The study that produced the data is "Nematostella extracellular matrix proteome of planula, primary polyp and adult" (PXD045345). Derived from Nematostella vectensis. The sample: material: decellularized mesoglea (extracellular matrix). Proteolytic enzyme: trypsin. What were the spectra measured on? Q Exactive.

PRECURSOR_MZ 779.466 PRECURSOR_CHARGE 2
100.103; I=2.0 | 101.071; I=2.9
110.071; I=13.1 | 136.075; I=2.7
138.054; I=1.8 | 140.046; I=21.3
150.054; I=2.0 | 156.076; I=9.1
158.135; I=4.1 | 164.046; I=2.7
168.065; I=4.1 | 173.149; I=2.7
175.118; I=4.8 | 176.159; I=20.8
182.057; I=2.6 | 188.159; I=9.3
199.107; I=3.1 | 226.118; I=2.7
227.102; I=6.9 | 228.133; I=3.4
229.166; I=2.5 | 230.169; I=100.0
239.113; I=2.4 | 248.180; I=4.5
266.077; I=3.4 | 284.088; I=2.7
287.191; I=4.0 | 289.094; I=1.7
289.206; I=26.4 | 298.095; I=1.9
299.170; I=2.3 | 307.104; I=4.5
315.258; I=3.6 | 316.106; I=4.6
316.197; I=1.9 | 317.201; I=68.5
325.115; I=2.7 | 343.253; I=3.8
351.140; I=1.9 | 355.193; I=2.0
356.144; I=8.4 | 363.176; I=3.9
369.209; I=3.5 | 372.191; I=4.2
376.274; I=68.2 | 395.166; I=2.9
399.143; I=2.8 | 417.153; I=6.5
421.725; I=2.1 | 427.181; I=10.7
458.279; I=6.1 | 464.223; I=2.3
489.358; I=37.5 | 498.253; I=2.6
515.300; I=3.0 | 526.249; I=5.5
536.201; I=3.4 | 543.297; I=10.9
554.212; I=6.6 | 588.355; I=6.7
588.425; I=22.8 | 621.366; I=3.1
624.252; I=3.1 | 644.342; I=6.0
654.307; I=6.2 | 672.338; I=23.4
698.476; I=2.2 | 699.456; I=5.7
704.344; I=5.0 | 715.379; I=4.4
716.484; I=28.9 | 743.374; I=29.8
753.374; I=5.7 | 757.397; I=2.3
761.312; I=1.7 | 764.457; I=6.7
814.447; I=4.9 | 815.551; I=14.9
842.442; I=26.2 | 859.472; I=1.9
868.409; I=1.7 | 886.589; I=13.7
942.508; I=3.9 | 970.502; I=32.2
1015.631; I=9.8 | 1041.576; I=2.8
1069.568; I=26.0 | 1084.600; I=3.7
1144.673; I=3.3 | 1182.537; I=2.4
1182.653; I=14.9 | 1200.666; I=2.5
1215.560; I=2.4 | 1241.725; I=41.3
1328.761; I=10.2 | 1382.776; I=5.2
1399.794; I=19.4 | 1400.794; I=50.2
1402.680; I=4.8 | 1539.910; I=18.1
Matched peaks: y(1) at 376.274; y(2) at 489.358; y(3) at 588.425; y(4) at 716.484; y(5) at 815.551; y(6) at 886.589; y(7) at 1015.631; y(8) at 1144.673; y(9) at 1241.725; y(9)++ at 621.366; b(1) at 317.201; b(3) at 543.297; b(4) at 672.338; b(5) at 743.374; b(6) at 842.442; b(7) at 970.502; b(8) at 1069.568; b(9) at 1182.653; y(4)-H2O at 698.476; y(4)-NH3 at 699.456; a(1) at 289.206; a(3) at 515.300; a(4) at 644.342; a(5) at 715.379; a(6) at 814.447; a(7) at 942.508; a(8) at 1041.576; int. PE-CO at 199.107; int. PE at 227.102; int. VQ at 228.133; int. AVQ at 299.170; int. PEE at 356.144; int. PEEA at 427.181; int. PEEAV at 526.249; int. PEEAVQ at 654.307; imm. Q at 101.071; intact tag at 230.169
Best match: [+229.1629]-SPEEAVQVIK[+229.1629]
Conf.: 99%
Lower-ranked matches: none
Mods: a TMT 6/10/11-plex tag on the N-terminus and a TMT 6/10/11-plex tag on K10; Molecular formula: C64[13C]8H122N14[15N]2O21; Calculated mass: 1556.9180 Da; Share of listed intensity explained: 66%; Cleavages seen: 9 of 9; Protein: Uncharacterized protein (NEMVEDRAFT_v1g237598, A7SYK6); Organism: Nematostella vectensis